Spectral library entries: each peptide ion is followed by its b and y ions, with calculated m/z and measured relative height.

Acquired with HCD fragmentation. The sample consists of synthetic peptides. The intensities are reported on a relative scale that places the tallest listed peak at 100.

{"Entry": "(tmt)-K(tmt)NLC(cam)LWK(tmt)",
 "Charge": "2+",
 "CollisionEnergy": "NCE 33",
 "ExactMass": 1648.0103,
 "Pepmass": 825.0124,
 "peaks": [[376.276, 100.0, "y1"], [487.797, 18.0, "b4(2+)"], [544.339, 24.0, "b5(2+)"], [562.355, 64.0, "y2"], [587.428, 51.0, "b1"], [637.378, 14.0, "b6(2+)"], [675.439, 27.0, "y3"], [701.471, 32.0, "b2"], [814.555, 28.0, "b3"], [835.470, 35.0, "y4"], [948.554, 15.0, "y5"], [974.586, 31.0, "b4"], [1062.597, 35.0, "y6"], [1087.670, 40.0, "b5"], [1273.749, 25.0, "b6"]]}

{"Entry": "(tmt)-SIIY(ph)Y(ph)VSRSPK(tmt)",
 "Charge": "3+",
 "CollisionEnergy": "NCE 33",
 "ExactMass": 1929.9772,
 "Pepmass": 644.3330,
 "peaks": [[237.168, 11.0, "y2(2+)"], [280.684, 4.0, "y3(2+)"], [317.202, 30.0, "b1"], [358.734, 20.0, "y4(2+)"], [376.276, 58.0, "y1"], [402.250, 81.0, "y5(2+)"], [430.286, 28.0, "b2"], [451.785, 7.0, "y6(2+)"], [473.328, 100.0, "y2"], [543.370, 22.0, "b3"], [560.361, 56.0, "y3"], [686.319, 40.0, "b8(2+)"], [694.814, 12.0, "y8(2+)"], [729.835, 25.0, "b9(2+)"], [751.356, 24.0, "y9(2+)"], [778.362, 5.0, "b10(2+)"], [786.400, 15.0, "b4"], [807.898, 18.0, "y10(2+)"], [1029.430, 14.0, "b5"], [1128.498, 16.0, "b6"]]}

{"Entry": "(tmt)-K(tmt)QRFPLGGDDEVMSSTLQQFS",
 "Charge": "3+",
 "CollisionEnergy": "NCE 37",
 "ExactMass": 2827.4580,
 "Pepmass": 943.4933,
 "peaks": [[106.050, 7.0, "y1"], [253.118, 18.0, "y2"], [381.177, 5.0, "y3"], [436.298, 2.0, "b3(2+)"], [509.235, 1.0, "y4"], [509.832, 3.0, "b4(2+)"], [587.428, 6.0, "b1"], [614.900, 8.0, "b6(2+)"], [643.411, 2.0, "b7(2+)"], [671.922, 3.0, "b8(2+)"], [715.487, 2.0, "b2"], [729.435, 46.0, "b9(2+)"], [786.949, 74.0, "b10(2+)"], [851.470, 100.0, "b11(2+)"], [871.588, 2.0, "b3"], [901.004, 82.0, "b12(2+)"], [966.524, 39.0, "b13(2+)"], [1010.040, 18.0, "b14(2+)"], [1018.656, 3.0, "b4"], [1053.556, 16.0, "b15(2+)"], [1104.080, 17.0, "b16(2+)"], [1160.622, 8.0, "b17(2+)"], [1224.651, 11.0, "b18(2+)"], [1228.793, 1.0, "b6"], [1288.681, 2.0, "b19(2+)"], [1457.863, 2.0, "b9"], [1572.890, 1.0, "b10"]]}

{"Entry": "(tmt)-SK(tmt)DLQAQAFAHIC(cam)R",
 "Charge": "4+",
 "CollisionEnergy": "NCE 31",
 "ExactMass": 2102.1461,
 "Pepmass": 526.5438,
 "peaks": [[175.119, 40.0, "y1"], [293.150, 50.0, "y4(2+)"], [328.668, 20.0, "y5(2+)"], [335.150, 10.0, "y2"], [395.247, 40.0, "b3(2+)"], [402.203, 10.0, "y6(2+)"], [448.234, 30.0, "y3"], [451.789, 30.0, "b4(2+)"], [515.818, 90.0, "b5(2+)"], [551.337, 60.0, "b6(2+)"], [585.293, 60.0, "y4"], [590.342, 10.0, "b12(3+)"], [615.366, 90.0, "b7(2+)"], [650.885, 100.0, "b8(2+)"], [656.330, 50.0, "y5"], [724.419, 30.0, "b9(2+)"], [759.938, 30.0, "b10(2+)"], [803.398, 40.0, "y6"], [874.435, 30.0, "y7"]]}

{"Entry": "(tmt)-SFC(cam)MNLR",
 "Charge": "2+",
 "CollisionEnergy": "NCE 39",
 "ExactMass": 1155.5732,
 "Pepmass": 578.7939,
 "peaks": [[175.119, 100.0, "y1"], [267.147, 2.0, "y4(2+)"], [288.203, 13.0, "y2"], [317.202, 25.0, "b1"], [402.246, 6.0, "y3"], [464.271, 34.0, "b2"], [533.286, 27.0, "y4"], [624.301, 75.0, "b3"], [693.317, 10.0, "y5"], [755.342, 29.0, "b4"], [840.385, 14.0, "y6"], [869.385, 43.0, "b5"]]}

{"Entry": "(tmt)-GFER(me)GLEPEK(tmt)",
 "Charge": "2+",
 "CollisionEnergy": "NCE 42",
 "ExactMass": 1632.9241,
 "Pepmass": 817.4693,
 "peaks": [[287.192, 30.0, "b1"], [376.276, 74.0, "y1"], [434.260, 34.0, "b2"], [505.318, 11.0, "y2"], [516.787, 7.0, "b7(2+)"], [536.322, 18.0, "y7(2+)"], [563.303, 52.0, "b3"], [602.371, 100.0, "y3"], [674.377, 8.0, "y9(2+)"], [731.414, 14.0, "y4"], [733.419, 11.0, "b4"], [790.441, 5.0, "b5"], [844.498, 20.0, "y5"], [901.519, 25.0, "y6"], [903.525, 4.0, "b6"], [1032.568, 39.0, "b7"], [1258.663, 11.0, "b9"]]}

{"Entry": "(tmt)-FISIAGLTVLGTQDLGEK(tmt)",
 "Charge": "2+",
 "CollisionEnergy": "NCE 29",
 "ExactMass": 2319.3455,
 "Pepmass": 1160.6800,
 "peaks": [[376.276, 45.0, "y1"], [377.239, 39.0, "b1"], [490.323, 47.0, "b2"], [505.318, 9.0, "y2"], [562.340, 41.0, "y3"], [577.355, 49.0, "b3"], [675.424, 68.0, "y4"], [690.439, 63.0, "b4"], [761.476, 77.0, "b5"], [790.451, 18.0, "y5"], [818.497, 42.0, "b6"], [918.509, 17.0, "y6"], [931.581, 60.0, "b7"], [1019.557, 21.0, "y7"], [1032.629, 47.0, "b8"], [1076.578, 100.0, "y8"], [1131.698, 33.0, "b9"], [1189.663, 81.0, "y9"], [1244.782, 64.0, "b10"], [1288.731, 35.0, "y10"], [1301.803, 13.0, "b11"], [1389.779, 74.0, "y11"], [1402.851, 10.0, "b12"], [1502.863, 17.0, "y12"], [1530.909, 7.0, "b13"], [1559.884, 69.0, "y13"], [1630.921, 59.0, "y14"], [1645.936, 28.0, "b14"], [1744.005, 15.0, "y15"], [1759.020, 12.0, "b15"], [1816.042, 5.0, "b16"], [1831.037, 28.0, "y16"], [1944.121, 13.0, "y17"], [1945.084, 18.0, "b17"]]}

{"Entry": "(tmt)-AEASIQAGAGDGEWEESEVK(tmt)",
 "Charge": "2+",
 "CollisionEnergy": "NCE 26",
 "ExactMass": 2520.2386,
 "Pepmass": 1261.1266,
 "peaks": [[376.276, 100.0, "y1"], [701.403, 100.0, "b5"], [829.462, 100.0, "b6"], [900.499, 50.0, "b7"], [1200.606, 100.0, "b11"], [1321.647, 100.0, "y9"]]}

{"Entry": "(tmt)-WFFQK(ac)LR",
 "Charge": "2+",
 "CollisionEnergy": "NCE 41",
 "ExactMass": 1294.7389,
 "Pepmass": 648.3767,
 "peaks": [[175.119, 100.0, "y1"], [288.203, 12.0, "y2"], [416.250, 56.0, "b1"], [458.309, 10.0, "y3"], [504.779, 3.0, "b5(2+)"], [563.318, 53.0, "b2"], [586.367, 9.0, "y4"], [710.386, 34.0, "b3"], [733.436, 19.0, "y5"], [838.445, 38.0, "b4"], [880.504, 36.0, "y6"], [1008.550, 9.0, "b5"]]}